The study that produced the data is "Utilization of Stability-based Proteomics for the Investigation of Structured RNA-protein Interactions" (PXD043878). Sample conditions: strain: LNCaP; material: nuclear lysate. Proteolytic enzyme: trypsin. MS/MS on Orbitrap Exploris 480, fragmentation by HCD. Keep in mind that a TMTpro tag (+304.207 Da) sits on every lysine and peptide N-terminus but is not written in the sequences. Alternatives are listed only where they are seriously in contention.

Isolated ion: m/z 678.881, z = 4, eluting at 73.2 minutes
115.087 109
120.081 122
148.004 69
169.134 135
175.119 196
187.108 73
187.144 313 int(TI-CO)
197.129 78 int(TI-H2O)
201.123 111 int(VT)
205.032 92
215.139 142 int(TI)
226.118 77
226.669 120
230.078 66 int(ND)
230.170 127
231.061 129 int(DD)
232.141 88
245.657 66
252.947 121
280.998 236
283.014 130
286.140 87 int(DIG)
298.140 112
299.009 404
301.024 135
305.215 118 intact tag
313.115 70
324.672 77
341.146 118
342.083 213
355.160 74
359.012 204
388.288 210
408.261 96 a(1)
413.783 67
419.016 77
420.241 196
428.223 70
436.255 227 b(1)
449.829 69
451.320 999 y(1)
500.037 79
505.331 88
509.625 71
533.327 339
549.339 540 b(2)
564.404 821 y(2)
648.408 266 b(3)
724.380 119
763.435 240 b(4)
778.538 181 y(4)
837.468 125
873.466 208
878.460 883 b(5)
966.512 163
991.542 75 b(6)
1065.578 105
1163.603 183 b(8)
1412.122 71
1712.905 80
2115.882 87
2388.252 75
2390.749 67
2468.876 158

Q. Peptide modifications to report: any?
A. No modification to report.

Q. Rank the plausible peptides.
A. MLVDDIGDVTITNDGATILK - 0.99

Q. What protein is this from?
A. T-complex protein 1 subunit alpha (TCP1, P17987), residues 44 to 63.

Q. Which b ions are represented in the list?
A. b1, b2, b3, b4, b5, b6 and b8.

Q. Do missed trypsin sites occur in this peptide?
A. No.